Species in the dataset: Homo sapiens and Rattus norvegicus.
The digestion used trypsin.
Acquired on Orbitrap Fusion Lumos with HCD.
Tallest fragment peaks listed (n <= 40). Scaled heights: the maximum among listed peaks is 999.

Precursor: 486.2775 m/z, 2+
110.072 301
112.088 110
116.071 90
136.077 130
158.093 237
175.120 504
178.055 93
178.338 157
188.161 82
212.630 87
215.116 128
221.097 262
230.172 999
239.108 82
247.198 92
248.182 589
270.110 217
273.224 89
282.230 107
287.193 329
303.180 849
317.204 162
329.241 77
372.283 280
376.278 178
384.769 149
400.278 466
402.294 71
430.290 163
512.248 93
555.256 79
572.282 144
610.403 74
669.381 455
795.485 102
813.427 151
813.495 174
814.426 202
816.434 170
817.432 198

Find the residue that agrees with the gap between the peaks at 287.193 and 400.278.
The spacing comes out at 113.085. That corresponds to leucine or isoleucine (L/I), residue mass 113.084.

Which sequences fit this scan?
[+229.1629]-GLPGDAGR (0.90)

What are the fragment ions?
- 112.088: Imm-R-17
- 158.093: y1-17
- 175.120: y1
- 215.116: y2-17
- 230.172: tag ion
- 270.110: int(PGD)
- 287.193: b1
- 303.180: y3
- 372.283: a2
- 400.278: b2
- 555.256: y6-17
- 572.282: y6
- 669.381: b5

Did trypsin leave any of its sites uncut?
No missed cleavages.

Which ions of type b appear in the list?
b1, b2 and b5.

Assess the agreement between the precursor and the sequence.
The m/z calculates to 486.2772, so the error is +0.6 ppm.

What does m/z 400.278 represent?
The ion b2 accounts for m/z 400.278: the first 2 residues (GL), charge 1+.